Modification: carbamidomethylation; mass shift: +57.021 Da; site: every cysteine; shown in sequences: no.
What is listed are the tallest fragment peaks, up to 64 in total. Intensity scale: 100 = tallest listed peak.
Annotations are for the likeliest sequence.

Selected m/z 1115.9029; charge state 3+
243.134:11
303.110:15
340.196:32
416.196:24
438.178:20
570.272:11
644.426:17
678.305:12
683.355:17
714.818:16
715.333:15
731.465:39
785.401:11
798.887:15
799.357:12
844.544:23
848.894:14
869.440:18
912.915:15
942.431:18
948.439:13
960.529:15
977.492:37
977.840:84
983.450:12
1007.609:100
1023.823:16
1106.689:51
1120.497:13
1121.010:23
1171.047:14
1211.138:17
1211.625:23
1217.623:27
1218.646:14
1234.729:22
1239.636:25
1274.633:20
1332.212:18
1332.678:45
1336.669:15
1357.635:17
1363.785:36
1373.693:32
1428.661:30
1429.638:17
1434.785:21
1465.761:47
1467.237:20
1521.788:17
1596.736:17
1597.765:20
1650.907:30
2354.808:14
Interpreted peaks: [(644.43, "y(6)"), (731.47, "y(7) +S"), (844.54, "y(8) +I"), (1007.61, "y(9) +Y"), (1106.69, "y(10) +V"), (1234.73, "y(11) +Q"), (1363.79, "y(12) +E"), (1650.91, "y(15) +DTA"), (1211.14, "y(23)++"), (1239.64, "y(24)++ +G"), (1465.76, "y(29)++"), (416.20, "b(5)"), (570.27, "b(7) +PG"), (683.36, "b(8) +L"), (1357.64, "b(15)"), (1428.66, "b(16) +A"), (1596.74, "b(18) +PA"), (303.11, "internal-GGGM")]
Proposed peptide: LGGGMPGLGQGPPTDAPAVDTAEQVYISSLALLK + a sodium ion in place of a proton (+21.982 Da) (site open)
Estimated confidence: tentative, 40%

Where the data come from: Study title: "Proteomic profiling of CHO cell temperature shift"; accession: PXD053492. The sample under study is from Cricetulus griseus. The sample: strain: CHO-K1 (monoclonal antibody producing); material: cells; medium: SFM-II; treatment: 37 °C (no shift). Proteins were subjected to digestion with trypsin. Spectra were recorded on Orbitrap Eclipse using HCD fragmentation.